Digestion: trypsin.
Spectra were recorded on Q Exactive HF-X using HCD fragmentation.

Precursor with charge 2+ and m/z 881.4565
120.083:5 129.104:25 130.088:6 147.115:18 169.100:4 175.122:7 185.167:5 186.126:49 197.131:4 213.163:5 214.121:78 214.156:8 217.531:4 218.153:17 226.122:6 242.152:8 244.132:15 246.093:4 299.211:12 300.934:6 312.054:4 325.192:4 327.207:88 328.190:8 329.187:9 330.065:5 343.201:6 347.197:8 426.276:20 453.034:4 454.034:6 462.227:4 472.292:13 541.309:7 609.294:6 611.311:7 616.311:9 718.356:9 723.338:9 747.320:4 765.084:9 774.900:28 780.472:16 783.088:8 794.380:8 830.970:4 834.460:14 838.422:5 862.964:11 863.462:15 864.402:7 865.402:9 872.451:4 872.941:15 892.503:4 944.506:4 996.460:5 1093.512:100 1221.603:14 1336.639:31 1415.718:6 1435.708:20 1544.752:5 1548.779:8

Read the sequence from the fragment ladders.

The 2+ precursor ion, m/z 881.4565, has neutral mass 1760.898 Da.

y series, reading in from the C-terminus, initial value water plus a proton (19.018):
y1 147.115: +128.097 = K
y2 218.153: +71.038 = A
y3 347.197: +129.044 = E
y4 462.227: +115.030 = D
y5 609.294: +147.067 = F
y6 723.338: +114.044 = N
y7 794.380: +71.042 = A
y9 996.460: +202.080 = possibly A + M, or C + V, or T + T
y10 1093.512: +97.052 = P
y11 1221.603: +128.091 = K
y12 1336.639: +115.036 = D
y13 1435.708: +99.069 = V
y14 1548.779: +113.071 = L/I
Subtracting the last y ion from MH+: 213.13 = possibly G + R, or N + V

Reading the b ions from the N-terminus, with a proton (1.007) as the start:
b2 214.121: +213.114 = possibly G + R, or N + V
b3 327.207: +113.086 = L/I
b4 426.276: +99.069 = V
b5 541.309: +115.033 = D
b(n) 1415.718: +874.409 = a gap (residues unknown)
b(n) 1544.752: +129.034 = E
Last b ion to MH+ minus water: 199.14 = possibly A + K

The steps fix [213.114 Da]LVDKP[202.080 Da]ANFDEAK, where a mass stands for residues that they leave open. Each L may be isoleucine.

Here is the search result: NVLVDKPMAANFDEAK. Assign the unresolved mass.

213.114: NV, 213.111 by calculation
202.080: MA, 202.078 by calculation
The peptide's calculated mass is 1760.877 Da.

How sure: 0.99
Ions assigned: immonium F = 120.08; y1-H2O = 129.10; y1-NH3 = 130.09; y1 = 147.12; VL-CO internal = 185.17; a2 = 186.13; VL internal = 213.16; b2 = 214.12; y2 = 218.15; DK internal = 244.13; a3 = 299.21; b3 = 327.21; LVD internal = 328.19; y3-H2O = 329.19; VDK internal = 343.20; y3 = 347.20; b4 = 426.28; y4 = 462.23; b5 = 541.31; y5 = 609.29; y11(2+) = 611.31; y13(2+) = 718.36; y6 = 723.34; y14(2+) = 774.90; y7 = 794.38; parent-H2O(2+) = 872.45; parent-NH3(2+) = 872.94; y9 = 996.46; y10 = 1093.51; y11 = 1221.60; y12 = 1336.64; b13 = 1415.72; y13 = 1435.71; b14 = 1544.75; y14 = 1548.78